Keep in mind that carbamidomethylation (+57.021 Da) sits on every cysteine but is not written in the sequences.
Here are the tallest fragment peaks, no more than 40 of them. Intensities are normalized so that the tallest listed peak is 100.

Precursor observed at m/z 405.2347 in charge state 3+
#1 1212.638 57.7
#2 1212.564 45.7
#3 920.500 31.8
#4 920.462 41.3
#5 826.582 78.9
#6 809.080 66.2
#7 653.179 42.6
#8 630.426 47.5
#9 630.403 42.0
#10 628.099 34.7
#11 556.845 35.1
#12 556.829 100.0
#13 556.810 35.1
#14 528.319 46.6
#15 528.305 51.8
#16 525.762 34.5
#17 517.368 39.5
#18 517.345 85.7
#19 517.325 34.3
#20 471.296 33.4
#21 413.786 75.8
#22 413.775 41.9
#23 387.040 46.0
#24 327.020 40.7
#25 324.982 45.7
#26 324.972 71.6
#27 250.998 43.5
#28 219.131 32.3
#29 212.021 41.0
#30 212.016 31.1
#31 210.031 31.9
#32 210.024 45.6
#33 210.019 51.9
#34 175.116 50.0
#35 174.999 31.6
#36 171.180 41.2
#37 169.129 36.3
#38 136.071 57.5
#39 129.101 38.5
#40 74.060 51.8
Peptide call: TGNDPVITLKR [confident, 99%]
Mods: none | Calculated monoisotopic mass: 1212.6826 Da | Bonds covered: 7 of 10
Fragment ions: a1 = 74.060, y1 = 175.116, y7^2+ = 413.775, y8^2+ = 471.296, y4 = 517.345, y9^2+ = 528.319, y10^2+ = 556.829, y5 = 630.426

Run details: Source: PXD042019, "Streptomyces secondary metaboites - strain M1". Origin (species): Streptomyces globisporus. Sample details: strain: M1 (rhizosphere isolate); material: mycelium (intracellular proteins); time: 3 days; extract: tryptic/Lys-C peptides of TCA-precipitated protein. enzyme=trypsin. Mass spectrometer used: TripleTOF 5600.